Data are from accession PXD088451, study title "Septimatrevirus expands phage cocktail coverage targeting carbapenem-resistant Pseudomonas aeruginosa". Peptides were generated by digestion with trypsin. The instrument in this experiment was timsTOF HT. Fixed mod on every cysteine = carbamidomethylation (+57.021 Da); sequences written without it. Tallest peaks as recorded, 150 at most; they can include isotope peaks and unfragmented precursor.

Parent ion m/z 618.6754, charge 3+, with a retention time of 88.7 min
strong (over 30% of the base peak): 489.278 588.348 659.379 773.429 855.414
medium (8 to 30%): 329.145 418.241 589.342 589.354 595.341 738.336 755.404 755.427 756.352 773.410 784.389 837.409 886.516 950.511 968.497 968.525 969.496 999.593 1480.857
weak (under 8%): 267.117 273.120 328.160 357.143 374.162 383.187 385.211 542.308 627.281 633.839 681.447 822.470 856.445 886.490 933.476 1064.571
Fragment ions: 418.241 -> y4 | 489.278 -> y5 | 588.348 -> y6 | 659.379 -> y7 | 773.429 -> y8 | 886.516 -> y9 | 999.593 -> y10 | 1480.857 -> y15 | 273.120 -> b3 | 374.162 -> b4 | 756.352 -> b8 | 855.414 -> b9 | 968.497 -> b10 | 755.427 -> y8-H2O | 357.143 -> b4-NH3 | 738.336 -> b8-H2O | 837.409 -> b9-H2O | 950.511 -> b10-H2O | 1064.571 -> b11-NH3 | 385.211 -> internal-IDGV | 595.341 -> internal-PIDGVL | 589.354 -> y6 13C | 969.496 -> b10 13C
Sequence: TNGTPIDGVLINAVASVGR - 99%
Molecular formula: C79H136N24O27
Calculated monoisotopic mass: 1853.0007 Da
Matched intensity: 78%
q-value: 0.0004
Protein match: Tail fiber protein (A0A6M4B9N9)
Residues: 113-131
Measured neutral mass: 1853.004 Da
Termini: one end was not made by the enzyme
Stretches of unproven order: T1-G3, P5-G8, S16-R19